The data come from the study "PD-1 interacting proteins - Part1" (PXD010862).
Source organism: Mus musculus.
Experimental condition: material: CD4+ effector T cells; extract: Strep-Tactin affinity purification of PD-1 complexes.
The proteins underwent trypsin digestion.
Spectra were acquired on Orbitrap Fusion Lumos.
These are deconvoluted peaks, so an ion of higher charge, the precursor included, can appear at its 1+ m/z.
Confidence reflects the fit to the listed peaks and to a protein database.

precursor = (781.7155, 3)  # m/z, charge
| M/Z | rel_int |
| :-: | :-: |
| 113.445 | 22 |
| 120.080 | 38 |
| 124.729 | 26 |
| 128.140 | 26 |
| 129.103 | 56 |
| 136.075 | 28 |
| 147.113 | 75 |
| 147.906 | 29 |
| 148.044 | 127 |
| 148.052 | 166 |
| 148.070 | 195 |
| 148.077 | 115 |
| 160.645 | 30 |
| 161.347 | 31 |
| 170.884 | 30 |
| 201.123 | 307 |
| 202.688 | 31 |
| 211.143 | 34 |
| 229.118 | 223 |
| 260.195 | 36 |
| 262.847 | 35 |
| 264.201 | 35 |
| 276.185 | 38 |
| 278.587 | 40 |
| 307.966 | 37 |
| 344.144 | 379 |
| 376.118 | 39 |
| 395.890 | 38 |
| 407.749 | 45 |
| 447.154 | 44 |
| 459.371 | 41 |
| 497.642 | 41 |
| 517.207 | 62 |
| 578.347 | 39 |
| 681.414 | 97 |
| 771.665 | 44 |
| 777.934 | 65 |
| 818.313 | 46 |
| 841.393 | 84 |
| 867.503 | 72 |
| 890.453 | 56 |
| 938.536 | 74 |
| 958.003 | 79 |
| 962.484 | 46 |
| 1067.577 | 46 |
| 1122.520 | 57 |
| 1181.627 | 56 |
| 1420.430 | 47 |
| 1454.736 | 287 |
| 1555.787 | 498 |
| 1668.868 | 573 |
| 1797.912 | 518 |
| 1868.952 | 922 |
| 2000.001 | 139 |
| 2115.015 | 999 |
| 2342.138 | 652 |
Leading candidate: VEDMAELTC(+57.02)LNEASVLH(+57.02)NLK
Conf.: medium
Precursor neutral mass: 2342.125 Da
Identified fragments: 2115.015: y18 | 1868.952: y16 | 1668.868: y14 | 1797.912: y15 | 1555.787: y13 | 344.144: b3 | 201.123: a2 | 1454.736: y12 | 229.118: b2 | 2000.001: y17 | 147.113: y1 | 938.536: y8 | 867.503: y7 | 517.207: C(+57.02)LNE internal | 129.103: y1-H2O | 1181.627: y10 | 890.453: y15-H2O++ | 1067.577: y9 | 447.154: EDMA internal | 376.118: EDM internal | 260.195: y2